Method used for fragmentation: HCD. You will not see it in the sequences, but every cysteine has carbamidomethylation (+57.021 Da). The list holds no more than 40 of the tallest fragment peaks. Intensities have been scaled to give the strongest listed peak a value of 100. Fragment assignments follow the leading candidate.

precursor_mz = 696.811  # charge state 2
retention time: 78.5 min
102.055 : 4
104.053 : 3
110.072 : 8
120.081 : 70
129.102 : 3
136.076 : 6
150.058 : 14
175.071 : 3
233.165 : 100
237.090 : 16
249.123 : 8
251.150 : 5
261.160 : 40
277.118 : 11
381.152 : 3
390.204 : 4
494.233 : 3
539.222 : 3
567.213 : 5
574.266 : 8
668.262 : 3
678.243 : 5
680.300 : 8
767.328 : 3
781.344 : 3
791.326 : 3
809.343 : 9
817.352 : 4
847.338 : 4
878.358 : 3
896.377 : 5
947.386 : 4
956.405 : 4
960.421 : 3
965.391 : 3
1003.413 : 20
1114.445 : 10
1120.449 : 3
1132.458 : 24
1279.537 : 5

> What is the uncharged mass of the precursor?
A neutral mass of 1391.607 Da follows from (m/z − 1.00728) × 2.

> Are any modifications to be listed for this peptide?
None.

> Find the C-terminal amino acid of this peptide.
Methionine, i.e. M.

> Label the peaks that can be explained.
[(102.055, "immonium E"), (104.053, "immonium M"), (110.072, "immonium H"), (120.081, "immonium F"), (150.058, "y(1)"), (175.071, "int. SS"), (233.165, "a(2)"), (237.090, "y(2)"), (249.123, "int. FE-CO"), (251.150, "int. HL"), (261.160, "b(2)"), (277.118, "int. FE"), (381.152, "int. NEH"), (390.204, "b(3)"), (494.233, "int. NEHL"), (574.266, "y(5)"), (817.352, "y(7)"), (956.405, "b(8)"), (1003.413, "y(9)"), (1114.445, "y(10)-H2O"), (1132.458, "y(10)"), (1279.537, "y(11)")]

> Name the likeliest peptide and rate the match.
{"LFEGENEHLSSM": "firm"}

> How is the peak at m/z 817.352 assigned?
m/z 817.352 corresponds to y(7), i.e. the last 7 residues (NEHLSSM), charge 1+.

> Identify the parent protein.
Ras GTPase-activating-like protein IQGAP2 (IQGAP2, Q13576), residues 1153 to 1164.